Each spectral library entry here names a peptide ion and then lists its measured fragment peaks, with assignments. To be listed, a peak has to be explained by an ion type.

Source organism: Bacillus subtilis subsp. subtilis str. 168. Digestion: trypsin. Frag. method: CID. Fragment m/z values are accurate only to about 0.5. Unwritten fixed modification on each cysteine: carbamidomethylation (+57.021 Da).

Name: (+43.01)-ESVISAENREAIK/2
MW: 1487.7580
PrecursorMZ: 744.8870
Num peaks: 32
313.14 12 y3-H2O
341.08 41 b3-H2O
359.17 20 b3
460.39 10 y4
472.18 20 b4
509.36 11 y9 2+
565.94 31 y10 2+
650.07 19 y12-H2O 2+
658.78 65 y12 2+
730.30 27 y6
731.27 9 y6 isotope
736.27 100 precursor-H2O 2+
859.53 19 y7
860.52 13 y7 isotope
930.48 36 y8
931.56 12 y8 isotope
999.60 10 y9-H2O
1000.56 22 y9-NH3
1017.57 97 y9
1018.60 46 y9 isotope
1130.67 44 y10
1131.63 20 y10 isotope
1141.42 9 b10-NH3
1158.52 25 b10
1159.60 9 b10 isotope
1229.56 41 b11
1230.64 26 b11 isotope
1299.75 8 y12-NH3
1325.65 14 b12-NH3
1326.71 8 b12-NH3 isotope
1342.71 50 b12
1343.81 28 b12 isotope
Probability: 90%